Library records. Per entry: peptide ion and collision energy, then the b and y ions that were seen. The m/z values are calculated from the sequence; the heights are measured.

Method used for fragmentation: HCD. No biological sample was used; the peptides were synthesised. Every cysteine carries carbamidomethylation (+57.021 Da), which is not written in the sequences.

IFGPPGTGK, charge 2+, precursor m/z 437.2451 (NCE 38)
147.113	30	y1
204.134	14	y2
230.132	2	y5^2
261.160	11	b2
278.658	16	y6^2
305.182	20	y3
318.181	3	b3
362.203	13	y4
459.256	87	y5
556.309	100	y6
613.330	94	y7
760.399	24	y8

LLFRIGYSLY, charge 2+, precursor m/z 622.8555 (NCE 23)
182.081	77	y1
227.175	28	b2
295.165	26	y2
374.244	1	b3
382.197	14	y3
432.261	2	b7^2
475.777	22	b8^2
530.345	11	b4
532.319	29	b9^2
545.261	8	y4
602.282	4	y5
643.429	13	b5
700.450	13	b6
715.366	8	y6
863.514	36	b7
871.467	8	y7
950.546	70	b8
1018.536	70	y8
1063.630	100	b9
1131.620	7	y9

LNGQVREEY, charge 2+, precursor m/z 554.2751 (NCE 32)
182.081	36	y1
228.134	17	b2
285.156	15	b3
596.267	28	y4
695.336	34	y5
823.394	13	y6
880.416	100	y7
926.469	8	b8
994.459	59	y8

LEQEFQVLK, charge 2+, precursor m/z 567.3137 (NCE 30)
147.113	24	y1
243.134	55	b2
260.197	22	y2
317.700	3	y5^2
359.265	17	y3
371.193	10	b3
446.250	9	y7^2
487.324	16	y4
500.235	4	b4
634.392	38	y5
647.304	2	b5
763.435	48	y6
775.362	2	b6
891.493	100	y7
1020.536	32	y8

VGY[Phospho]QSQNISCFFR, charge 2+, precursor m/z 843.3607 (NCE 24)
175.119	17	y1
322.187	13	y2
400.127	22	b3
469.256	14	y3
528.185	31	b4
615.217	9	b5
629.286	24	y4
643.801	4	y10^2
716.318	100	y5
743.276	14	b6
765.316	7	y11^2
793.827	12	y12^2
829.403	26	y6
857.319	16	b7
943.445	43	y7
970.403	36	b8
1057.435	5	b9
1071.504	22	y8
1158.536	45	y9
1217.466	2	b10
1286.595	17	y10
1364.534	5	b11
1511.603	5	b12

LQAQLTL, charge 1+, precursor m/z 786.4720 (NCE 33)
233.150	13	y2
242.150	100	b2
313.187	76	b3
441.246	53	b4
474.292	6	y4
554.330	18	b5
655.377	8	b6